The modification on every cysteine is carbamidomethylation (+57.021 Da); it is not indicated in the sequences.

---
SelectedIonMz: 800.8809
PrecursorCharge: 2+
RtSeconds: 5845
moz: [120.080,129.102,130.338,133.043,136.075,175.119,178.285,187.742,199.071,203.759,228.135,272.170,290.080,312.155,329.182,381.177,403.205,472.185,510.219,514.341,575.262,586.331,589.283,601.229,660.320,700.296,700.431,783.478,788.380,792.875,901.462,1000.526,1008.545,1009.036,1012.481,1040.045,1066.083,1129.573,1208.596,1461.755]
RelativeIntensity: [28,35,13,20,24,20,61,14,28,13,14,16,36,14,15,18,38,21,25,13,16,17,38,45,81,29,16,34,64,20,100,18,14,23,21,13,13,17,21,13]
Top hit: [-17.0265]-QSLCEVLQAWNNR
Probability: 99%
PTMs: cyclisation to pyroglutamate on the N-terminus
Elemental formula: C68H105N21O22S
Calculated mass: 1599.7464 Da
Precursor mass error: +0.5 ppm
Matched intensity: 55%
Bond coverage: 10 of 12
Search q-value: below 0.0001
Protein match: 1-phosphatidylinositol 3-phosphate 5-kinase (PIKFYVE, Q9Y2I7)
Location: 1495-1507
Organism: Homo sapiens
Order not shown by the fragments: Q1-S2
Annotation:
175.119  y(1)+
403.205  y(3)+
589.283  y(4)+
660.320  y(5)+
788.380  y(6)+
901.462  y(7)+
1000.526  y(8)+
1129.573  y(9)+
199.071  b(2)+
312.155  b(3)+
472.185  b(4)+
601.229  b(5)+
700.296  b(6)+
1012.481  b(9)+
290.080  internal CE
133.043  imm(C(cam))

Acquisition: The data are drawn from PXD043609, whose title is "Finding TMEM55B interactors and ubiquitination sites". The sample was obtained from Homo sapiens. Experimental condition: strain: U2OS; material: cells; genotype: overexpression of TMEM55B-GFP; extract: GFP immunoprecipitation, gel bands. Protein digestion was performed with trypsin. Measured on Orbitrap Fusion Lumos (HCD).